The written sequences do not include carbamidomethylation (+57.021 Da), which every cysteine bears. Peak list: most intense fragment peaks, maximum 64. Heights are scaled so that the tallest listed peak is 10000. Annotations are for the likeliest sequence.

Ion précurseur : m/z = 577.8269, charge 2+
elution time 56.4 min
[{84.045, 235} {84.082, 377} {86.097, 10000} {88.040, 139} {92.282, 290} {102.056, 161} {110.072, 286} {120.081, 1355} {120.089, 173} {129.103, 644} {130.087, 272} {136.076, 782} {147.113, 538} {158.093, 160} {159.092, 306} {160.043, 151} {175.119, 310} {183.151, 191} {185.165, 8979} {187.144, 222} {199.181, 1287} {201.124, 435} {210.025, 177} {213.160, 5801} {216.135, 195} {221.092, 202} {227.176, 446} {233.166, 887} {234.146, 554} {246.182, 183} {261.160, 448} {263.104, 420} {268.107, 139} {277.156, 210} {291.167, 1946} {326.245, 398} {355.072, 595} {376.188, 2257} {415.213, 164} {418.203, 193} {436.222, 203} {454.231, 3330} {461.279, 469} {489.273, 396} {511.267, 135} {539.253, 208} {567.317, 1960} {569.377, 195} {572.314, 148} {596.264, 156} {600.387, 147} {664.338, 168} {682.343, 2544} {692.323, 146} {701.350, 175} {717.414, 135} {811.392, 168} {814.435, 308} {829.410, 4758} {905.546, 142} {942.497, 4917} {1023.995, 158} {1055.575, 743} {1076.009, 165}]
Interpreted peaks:
m/z 84.082: Imm-K-NH3
m/z 86.097: Imm-L/I
m/z 88.040: Imm-D
m/z 120.081: Imm-F
m/z 129.103: y_1-H2O
m/z 130.087: y_1-NH3
m/z 136.076: Imm-Y
m/z 147.113: y_1
m/z 185.165: a_2
m/z 199.181: internal-LL-CO
m/z 213.160: b_2
m/z 216.135: y_2-H2O
m/z 221.092: internal-YG
m/z 227.176: internal-LL
m/z 233.166: internal-LF-CO
m/z 234.146: y_2
m/z 261.160: internal-LF
m/z 263.104: internal-FD
m/z 277.156: internal-IY
m/z 291.167: y_3
m/z 326.245: b_3
m/z 376.188: internal-LFD
m/z 415.213: y_7^2
m/z 436.222: y_4-H2O
m/z 454.231: y_4
m/z 489.273: internal-LLFD
m/z 539.253: internal-FDIY
m/z 567.317: y_5
m/z 664.338: y_6-H2O
m/z 682.343: y_6
m/z 829.410: y_7
m/z 942.497: y_8
m/z 1055.575: y_9
Ranked matches:
  VLLFDIYGSK	near certain, 99%
Mods: none
Chemical formula: C56H87N11O15
Calculated mass: 1153.6383 Da
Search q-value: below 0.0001
Protein's organism: Gibberella zeae

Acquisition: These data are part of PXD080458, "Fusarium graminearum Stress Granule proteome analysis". This one is from Fusarium graminearum. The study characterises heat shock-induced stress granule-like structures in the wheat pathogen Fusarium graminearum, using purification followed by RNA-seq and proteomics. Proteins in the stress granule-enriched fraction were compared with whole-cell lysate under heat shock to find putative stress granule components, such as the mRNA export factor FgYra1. Sample conditions: extract: stress granule-enriched fraction. Enzyme used for proteolysis: trypsin. Acquired on Q Exactive.